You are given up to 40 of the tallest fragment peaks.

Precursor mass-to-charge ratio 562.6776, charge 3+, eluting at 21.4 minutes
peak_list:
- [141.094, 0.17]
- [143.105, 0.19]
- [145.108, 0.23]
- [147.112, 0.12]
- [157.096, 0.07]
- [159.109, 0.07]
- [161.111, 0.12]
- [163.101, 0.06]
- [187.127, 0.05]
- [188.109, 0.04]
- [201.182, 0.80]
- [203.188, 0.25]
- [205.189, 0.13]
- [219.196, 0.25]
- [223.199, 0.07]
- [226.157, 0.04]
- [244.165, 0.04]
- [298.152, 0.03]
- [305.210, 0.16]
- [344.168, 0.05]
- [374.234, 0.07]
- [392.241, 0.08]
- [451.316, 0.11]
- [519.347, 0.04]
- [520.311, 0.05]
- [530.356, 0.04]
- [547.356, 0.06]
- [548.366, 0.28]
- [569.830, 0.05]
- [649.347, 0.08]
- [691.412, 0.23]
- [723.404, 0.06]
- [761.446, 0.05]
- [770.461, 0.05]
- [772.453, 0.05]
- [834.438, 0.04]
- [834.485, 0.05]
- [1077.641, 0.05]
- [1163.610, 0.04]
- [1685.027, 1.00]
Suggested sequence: [iTRAQ8plex]-SQEGK[iTRAQ8plex]PK[iTRAQ8plex]
Estimated probability: 90%
Elemental formula: C53[13C]21H128N19[15N]3O21
Intensity explained: 16%
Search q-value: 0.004
Protein's organism: Homo sapiens
Labelled peaks:
305.21 → tag ion
392.24 → b1
451.32 → y1
519.35 → y4 2+
520.31 → b2
530.36 → y2-H2O
548.37 → y2
569.83 → b5 2+
649.35 → b3

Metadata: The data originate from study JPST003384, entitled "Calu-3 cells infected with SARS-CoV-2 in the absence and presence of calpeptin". Sample organism: Homo sapiens. Conditions of this sample: strain: Calu-3; material: cells. Proteins were cut into peptides with trypsin. Acquisition instrument: TripleTOF 5600.